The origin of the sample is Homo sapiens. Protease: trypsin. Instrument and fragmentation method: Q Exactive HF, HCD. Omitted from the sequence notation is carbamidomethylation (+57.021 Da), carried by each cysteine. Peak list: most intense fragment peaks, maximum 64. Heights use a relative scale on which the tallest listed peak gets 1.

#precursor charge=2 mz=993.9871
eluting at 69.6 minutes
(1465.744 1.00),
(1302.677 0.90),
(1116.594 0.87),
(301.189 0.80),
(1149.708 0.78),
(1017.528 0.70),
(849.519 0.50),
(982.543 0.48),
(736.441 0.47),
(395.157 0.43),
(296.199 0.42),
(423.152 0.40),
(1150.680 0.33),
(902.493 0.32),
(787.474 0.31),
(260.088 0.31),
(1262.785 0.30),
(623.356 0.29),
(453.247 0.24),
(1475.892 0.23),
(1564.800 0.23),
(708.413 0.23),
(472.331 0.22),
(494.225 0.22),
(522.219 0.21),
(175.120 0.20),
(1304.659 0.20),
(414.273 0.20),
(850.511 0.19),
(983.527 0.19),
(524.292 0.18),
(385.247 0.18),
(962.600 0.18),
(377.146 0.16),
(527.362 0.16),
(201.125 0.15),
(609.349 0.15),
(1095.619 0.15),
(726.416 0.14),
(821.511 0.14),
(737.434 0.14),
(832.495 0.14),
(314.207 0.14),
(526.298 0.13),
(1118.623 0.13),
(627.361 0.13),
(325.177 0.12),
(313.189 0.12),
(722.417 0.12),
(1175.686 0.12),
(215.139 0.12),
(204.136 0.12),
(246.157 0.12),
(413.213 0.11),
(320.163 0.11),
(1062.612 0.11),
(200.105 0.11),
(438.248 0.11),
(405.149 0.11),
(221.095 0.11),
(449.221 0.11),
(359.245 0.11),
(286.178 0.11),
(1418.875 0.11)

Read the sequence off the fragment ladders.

The precursor ion at m/z 993.9871 carries charge 2+, so its neutral mass is 1985.960 Da.

y-ion series, C-terminus onward, starting at 19.018 (water plus a proton):
y1 175.120: +156.102 = R
y2 246.157: +71.037 = A
y3 359.245: +113.088 = L/I
y4 472.331: +113.086 = L/I
y? 787.474: +315.143 = a gap (residues unknown)
y? 902.493: +115.019 = D
y? 1017.528: +115.035 = D
y? 1116.594: +99.066 = V
y? 1302.677: +186.083 = W
y? 1465.744: +163.067 = Y
y? 1564.800: +99.056 = V
The gap from the last y ion to the whole peptide (MH+) is 422.17, which corresponds to a gap (residues unknown)

The b ions, taken from the N-terminus, build up from a proton (1.007):
b? 260.088: +259.081 = a gap consistent with C(+57.02) + V, or M + Q
b? 423.152: +163.064 = Y
b? 522.219: +99.067 = V

Partial sequence: [259.081 Da]YVYWVDD[315.143 Da]LLAR. L is written for L/I.

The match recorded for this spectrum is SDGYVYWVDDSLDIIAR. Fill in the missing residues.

- SDG: calculated 259.080, observed 259.081
- SLD: calculated 315.143, observed 315.143
Total: 1985.937 Da calculated, 1985.960 Da from the precursor.

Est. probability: 99%
Fragment annotation:
y1	175.120
y2	246.157
y3	359.245
y4	472.331
y7	787.474
y8	902.493
y9	1017.528
y10	1116.594
y11	1302.677
y12	1465.744
y13	1564.800
b3	260.088
b4	423.152
b5	522.219
b4-H2O	405.149
a4	395.157
a5	494.225
int. GYV	320.163
int. VYW	449.221